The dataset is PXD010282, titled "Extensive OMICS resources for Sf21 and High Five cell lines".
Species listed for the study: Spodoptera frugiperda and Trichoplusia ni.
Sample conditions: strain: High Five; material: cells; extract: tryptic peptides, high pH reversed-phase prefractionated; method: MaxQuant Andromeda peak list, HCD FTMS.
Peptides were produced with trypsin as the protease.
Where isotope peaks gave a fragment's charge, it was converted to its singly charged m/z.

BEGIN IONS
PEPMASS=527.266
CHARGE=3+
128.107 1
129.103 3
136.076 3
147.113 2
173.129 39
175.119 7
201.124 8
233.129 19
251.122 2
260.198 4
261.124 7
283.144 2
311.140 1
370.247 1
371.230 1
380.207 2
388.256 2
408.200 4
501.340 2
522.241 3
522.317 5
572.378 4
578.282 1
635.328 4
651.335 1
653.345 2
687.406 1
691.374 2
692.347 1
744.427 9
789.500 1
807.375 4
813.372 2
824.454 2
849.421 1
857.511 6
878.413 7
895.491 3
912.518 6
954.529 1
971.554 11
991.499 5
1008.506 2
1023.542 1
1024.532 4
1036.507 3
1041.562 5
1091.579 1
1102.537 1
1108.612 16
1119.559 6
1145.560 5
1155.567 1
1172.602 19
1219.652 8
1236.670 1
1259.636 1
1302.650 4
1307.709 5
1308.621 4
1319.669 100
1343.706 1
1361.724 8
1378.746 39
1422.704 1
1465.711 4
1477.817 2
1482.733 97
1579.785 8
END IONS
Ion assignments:
175.119  y_1 +R
522.317  y_4 +PIH
912.518  y_7 +AYR
1041.562  y_8 +E
1172.602  y_9 +M
1319.669  y_10 +F
1482.733  y_11 +Y
261.124  b_2 +PY
824.454  y_6-NH3
895.491  y_7-NH3
1023.542  y_8-H2O
1024.532  y_8-NH3
1155.567  y_9-NH3
1302.650  y_10-NH3
651.335  y_10-H2O++
1465.711  y_11-NH3
233.129  a_2
1579.785  p
283.144  internal YF-CO
311.140  internal YF
136.076  imm Y
Best candidate: PYFMEAYRPIHR (confidence 99%)
Chemical formula: C74H106N20O17S; Calculated monoisotopic mass: 1578.7766 Da; Intensity explained: 56%; Bond coverage: 7 of 11